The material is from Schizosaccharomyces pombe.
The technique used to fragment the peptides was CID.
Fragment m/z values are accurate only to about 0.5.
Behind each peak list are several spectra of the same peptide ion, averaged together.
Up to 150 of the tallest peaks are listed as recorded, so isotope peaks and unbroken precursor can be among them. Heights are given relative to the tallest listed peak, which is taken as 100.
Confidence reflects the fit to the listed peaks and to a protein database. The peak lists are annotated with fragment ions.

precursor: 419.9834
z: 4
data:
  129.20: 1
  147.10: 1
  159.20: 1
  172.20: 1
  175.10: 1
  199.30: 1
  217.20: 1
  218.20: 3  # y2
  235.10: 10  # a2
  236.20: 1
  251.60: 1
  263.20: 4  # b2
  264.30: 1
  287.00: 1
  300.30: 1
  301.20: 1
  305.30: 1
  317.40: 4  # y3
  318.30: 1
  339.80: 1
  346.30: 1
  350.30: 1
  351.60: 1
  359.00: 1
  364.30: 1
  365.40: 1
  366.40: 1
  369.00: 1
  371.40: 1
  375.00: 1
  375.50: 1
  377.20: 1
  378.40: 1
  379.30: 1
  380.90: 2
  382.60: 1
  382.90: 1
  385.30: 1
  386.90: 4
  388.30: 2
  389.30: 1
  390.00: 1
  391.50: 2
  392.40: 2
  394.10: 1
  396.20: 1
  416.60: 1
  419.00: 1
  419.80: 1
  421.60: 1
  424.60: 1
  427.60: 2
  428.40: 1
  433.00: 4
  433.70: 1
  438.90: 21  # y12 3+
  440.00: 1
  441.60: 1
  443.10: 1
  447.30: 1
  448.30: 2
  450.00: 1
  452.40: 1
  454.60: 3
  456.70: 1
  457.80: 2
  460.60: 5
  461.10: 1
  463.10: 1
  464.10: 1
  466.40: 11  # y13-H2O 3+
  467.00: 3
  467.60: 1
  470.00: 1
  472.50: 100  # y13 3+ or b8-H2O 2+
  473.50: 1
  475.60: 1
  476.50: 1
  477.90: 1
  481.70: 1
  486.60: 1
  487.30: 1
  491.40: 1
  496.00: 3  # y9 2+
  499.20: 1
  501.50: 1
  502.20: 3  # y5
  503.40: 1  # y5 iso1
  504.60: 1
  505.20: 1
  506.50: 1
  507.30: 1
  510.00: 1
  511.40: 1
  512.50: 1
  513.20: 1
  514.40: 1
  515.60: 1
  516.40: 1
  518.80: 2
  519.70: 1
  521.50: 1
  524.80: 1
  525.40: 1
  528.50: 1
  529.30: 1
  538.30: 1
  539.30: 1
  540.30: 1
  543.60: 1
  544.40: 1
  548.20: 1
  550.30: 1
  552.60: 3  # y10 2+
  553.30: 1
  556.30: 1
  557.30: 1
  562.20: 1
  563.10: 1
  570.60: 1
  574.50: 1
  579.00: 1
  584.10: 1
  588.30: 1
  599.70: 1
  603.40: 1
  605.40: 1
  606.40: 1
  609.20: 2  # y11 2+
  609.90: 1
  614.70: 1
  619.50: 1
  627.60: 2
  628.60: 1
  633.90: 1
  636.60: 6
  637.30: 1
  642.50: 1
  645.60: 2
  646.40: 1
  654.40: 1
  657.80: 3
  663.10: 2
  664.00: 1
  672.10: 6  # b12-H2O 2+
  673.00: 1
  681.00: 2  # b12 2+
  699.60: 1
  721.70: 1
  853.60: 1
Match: DFTPLIHHLTNAVAK (near certain, 99%)
Monoisotopic mass: 1675.9046 Da
Protein match: Probable thiamine biosynthetic bifunctional enzyme (thi4, P40386)
Residues: 251-265
Protein's organism: Schizosaccharomyces pombe
Order taken from the database: D1-F2, H7-T10, N11-A12, A14-K15